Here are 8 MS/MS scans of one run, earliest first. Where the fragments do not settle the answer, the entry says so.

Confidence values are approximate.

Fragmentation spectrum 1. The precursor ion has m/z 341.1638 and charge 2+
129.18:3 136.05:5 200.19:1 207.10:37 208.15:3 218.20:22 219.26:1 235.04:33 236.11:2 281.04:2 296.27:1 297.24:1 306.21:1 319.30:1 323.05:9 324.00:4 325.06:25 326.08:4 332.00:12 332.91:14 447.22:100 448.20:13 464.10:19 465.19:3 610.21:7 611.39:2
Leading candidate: M(+15.99)SAGTAK
Conf.: 0.35
Explained peaks:
218.20 → y2
319.30 → y3
447.22 → y5
235.04 → b2
464.10 → b5
129.18 → y1-18
207.10 → a2
332.00 → prec-18^2+
448.20 → y5 M+1
465.19 → b5 M+1

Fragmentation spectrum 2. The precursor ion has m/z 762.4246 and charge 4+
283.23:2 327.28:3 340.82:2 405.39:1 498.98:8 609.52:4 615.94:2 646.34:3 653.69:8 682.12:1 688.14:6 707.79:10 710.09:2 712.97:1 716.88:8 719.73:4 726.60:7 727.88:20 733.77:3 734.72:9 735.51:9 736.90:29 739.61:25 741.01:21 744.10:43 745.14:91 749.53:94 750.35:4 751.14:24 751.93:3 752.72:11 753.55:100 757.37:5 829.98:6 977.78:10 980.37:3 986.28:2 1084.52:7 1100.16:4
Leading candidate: no reliable match

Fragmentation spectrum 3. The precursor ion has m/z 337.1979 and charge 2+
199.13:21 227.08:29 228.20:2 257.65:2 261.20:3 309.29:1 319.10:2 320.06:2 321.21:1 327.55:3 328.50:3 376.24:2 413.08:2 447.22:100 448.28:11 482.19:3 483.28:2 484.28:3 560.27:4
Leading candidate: LIADGGK
Conf.: 0.85
PTMs: none
Calculated monoisotopic mass: 672.3806 Da
Precursor mass error: +0.9 ppm
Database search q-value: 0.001
Explained peaks:
261.20 → y3
447.22 → y5
560.27 → y6
227.08 → b2
199.13 → a2
448.28 → y5 M+1

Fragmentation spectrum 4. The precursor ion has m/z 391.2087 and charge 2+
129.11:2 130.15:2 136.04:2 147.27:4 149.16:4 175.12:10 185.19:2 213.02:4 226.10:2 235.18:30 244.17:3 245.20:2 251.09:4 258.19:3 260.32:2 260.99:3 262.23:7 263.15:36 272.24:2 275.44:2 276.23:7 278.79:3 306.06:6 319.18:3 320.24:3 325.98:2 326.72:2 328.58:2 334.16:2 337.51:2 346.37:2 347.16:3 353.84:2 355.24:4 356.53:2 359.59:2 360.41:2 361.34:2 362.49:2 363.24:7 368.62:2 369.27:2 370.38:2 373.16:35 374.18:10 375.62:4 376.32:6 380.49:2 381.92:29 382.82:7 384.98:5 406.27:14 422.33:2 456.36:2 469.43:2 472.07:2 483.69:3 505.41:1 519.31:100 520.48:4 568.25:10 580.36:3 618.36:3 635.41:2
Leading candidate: YVLSGDK
Conf.: 0.90
PTMs: none
Calculated monoisotopic mass: 780.4018 Da
Precursor mass error: +1.4 ppm
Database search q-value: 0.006
Explained peaks:
147.27 → y1
262.23 → y2
319.18 → y3
406.27 → y4
519.31 → y5
263.15 → b2
376.32 → b3
635.41 → b6
244.17 → y2-18
235.18 → a2

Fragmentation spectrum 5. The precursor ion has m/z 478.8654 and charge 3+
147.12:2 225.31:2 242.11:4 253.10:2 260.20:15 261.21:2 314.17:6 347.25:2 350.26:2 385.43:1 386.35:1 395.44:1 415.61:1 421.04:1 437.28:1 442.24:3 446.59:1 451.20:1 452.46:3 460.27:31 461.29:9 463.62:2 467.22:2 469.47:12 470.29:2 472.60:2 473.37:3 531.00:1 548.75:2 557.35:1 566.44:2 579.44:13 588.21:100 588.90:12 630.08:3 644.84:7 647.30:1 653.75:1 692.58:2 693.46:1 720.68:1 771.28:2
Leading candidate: unknown

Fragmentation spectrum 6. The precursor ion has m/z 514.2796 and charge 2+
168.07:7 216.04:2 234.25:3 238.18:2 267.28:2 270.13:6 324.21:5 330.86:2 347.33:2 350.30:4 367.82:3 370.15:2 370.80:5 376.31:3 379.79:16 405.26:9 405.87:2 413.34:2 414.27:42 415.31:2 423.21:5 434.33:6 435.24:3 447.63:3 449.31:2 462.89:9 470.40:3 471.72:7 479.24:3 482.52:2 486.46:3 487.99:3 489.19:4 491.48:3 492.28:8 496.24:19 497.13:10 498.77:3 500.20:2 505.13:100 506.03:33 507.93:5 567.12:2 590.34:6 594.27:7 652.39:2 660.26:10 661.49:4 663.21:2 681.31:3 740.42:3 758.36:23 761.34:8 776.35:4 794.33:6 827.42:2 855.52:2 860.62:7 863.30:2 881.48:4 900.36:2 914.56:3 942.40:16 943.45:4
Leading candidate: IFDSFAISK
Conf.: 0.40
Explained peaks:
234.25 → y2
347.33 → y3
652.39 → y6
914.56 → y8
376.31 → b3
681.31 → b6
794.33 → b7
881.48 → b8
776.35 → b7-18
505.13 → prec-18^2+

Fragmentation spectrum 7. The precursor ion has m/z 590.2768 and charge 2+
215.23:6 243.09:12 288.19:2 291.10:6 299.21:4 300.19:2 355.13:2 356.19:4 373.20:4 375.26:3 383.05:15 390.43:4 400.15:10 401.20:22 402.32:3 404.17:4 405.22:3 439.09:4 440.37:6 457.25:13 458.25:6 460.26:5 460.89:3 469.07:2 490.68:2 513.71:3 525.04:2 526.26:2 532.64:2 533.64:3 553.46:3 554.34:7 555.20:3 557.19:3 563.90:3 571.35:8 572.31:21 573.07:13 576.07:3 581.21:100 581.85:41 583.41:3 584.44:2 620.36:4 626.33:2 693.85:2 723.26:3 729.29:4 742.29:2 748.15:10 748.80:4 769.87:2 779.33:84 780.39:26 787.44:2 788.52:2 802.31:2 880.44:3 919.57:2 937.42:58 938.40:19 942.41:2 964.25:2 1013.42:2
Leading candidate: none found

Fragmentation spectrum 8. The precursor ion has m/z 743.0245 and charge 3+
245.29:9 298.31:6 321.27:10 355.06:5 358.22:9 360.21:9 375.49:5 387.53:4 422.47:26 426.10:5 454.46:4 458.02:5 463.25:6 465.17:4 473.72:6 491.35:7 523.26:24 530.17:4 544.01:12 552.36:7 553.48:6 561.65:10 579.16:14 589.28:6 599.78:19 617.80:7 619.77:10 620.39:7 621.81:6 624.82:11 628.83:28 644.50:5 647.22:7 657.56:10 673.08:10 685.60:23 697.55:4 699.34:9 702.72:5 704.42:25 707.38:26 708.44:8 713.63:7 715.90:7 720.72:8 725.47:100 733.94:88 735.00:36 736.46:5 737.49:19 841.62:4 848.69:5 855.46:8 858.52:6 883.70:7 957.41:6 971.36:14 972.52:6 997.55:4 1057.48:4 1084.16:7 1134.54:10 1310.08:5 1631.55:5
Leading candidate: FKNNTDYPIYIDGYTTSSK
Conf.: 0.95
PTMs: none
Calculated monoisotopic mass: 2226.0481 Da
Precursor mass error: +1.6 ppm
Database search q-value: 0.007
Explained peaks:
321.27 → y3
422.47 → y4
523.26 → y5
858.52 → y8
971.36 → y9
1134.54 → y10
673.08 → y12^2+
628.83 → b10^2+
685.60 → b11^2+
997.55 → b17^2+
725.47 → y7-18
619.77 → b10-18^2+
733.94 → b12-18^2+
855.46 → a7
972.52 → y9 M+1

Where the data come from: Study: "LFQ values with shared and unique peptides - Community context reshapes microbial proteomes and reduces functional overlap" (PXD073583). The sample: medium: YCFA medium. enzyme=trypsin. Fragment ions were generated by CID. Fragment m/z values are accurate only to about 0.5.